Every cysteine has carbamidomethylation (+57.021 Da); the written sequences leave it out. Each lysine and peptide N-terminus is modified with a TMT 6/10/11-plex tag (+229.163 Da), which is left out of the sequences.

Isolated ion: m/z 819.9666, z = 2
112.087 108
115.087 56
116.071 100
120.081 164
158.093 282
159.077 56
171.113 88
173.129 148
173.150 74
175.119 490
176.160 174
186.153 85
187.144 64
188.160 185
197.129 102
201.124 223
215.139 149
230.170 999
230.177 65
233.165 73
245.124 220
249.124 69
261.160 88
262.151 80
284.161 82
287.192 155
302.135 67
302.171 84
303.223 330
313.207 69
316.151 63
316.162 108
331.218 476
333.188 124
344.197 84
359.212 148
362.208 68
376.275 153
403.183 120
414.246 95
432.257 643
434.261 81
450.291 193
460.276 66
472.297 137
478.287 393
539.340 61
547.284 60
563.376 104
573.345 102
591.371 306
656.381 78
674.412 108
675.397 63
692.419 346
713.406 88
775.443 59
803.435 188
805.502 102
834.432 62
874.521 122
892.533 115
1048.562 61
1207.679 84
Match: TFLTLSLSDVASR, near certain, 99%
PTMs: only the fixed ones | Chemical formula: C70[13C]4H124N17[15N]O23 | Calculated monoisotopic mass: 1637.9191 Da | Error: -0.3 ppm | Share of listed intensity explained: 78% | Bond coverage: 11 of 12 | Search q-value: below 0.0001 | Measured neutral mass: 1637.919 Da | Stretches of unproven order: L7-S8
Fragment ions:
- y1, 175.119
- y2, 262.151
- y3, 333.188
- y4, 432.257
- y5, 547.284
- y8, 834.432
- y10, 1048.562
- b1, 331.218
- b2, 478.287
- b3, 591.371
- b4, 692.419
- b5, 805.502
- b6, 892.533
- b9, 1207.679
- y1-NH3, 158.093
- y2-NH3, 245.124
- y3-NH3, 316.162
- y4-H2O, 414.246
- b2-H2O, 460.276
- b4-H2O, 674.412
- b6-H2O, 874.521
- a1, 303.223
- a2, 450.291
- a3, 563.376
- AS internal, 159.077
- VA internal, 171.113
- LS-CO internal, 173.129
- LT-CO internal, 187.144
- LT-H2O internal, 197.129
- LS internal, 201.124
- LT internal, 215.139
- FL-CO internal, 233.165
- FL internal, 261.160
- TLS-H2O internal, 284.161
- SDV internal, 302.135
- TLS internal, 302.171
- LSD internal, 316.151
- FLT-H2O internal, 344.197
- FLT internal, 362.208
- SLSD internal, 403.183
- immonium R-NH3, 112.087
- immonium F, 120.081
- whole tag, 230.170

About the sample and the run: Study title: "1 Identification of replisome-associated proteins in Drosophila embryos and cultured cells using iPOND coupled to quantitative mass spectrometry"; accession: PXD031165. Sample origin: Drosophila melanogaster. The sample: material: whole embryos; time: 3-5 h after egg laying (post-MZT); extract: iPOND streptavidin pull-down of EdU-labelled nascent chromatin; multiplexed conditions: EdU pulse and thymidine chase replicates. Proteins were cut into peptides with trypsin. The technique used to fragment the peptides was HCD.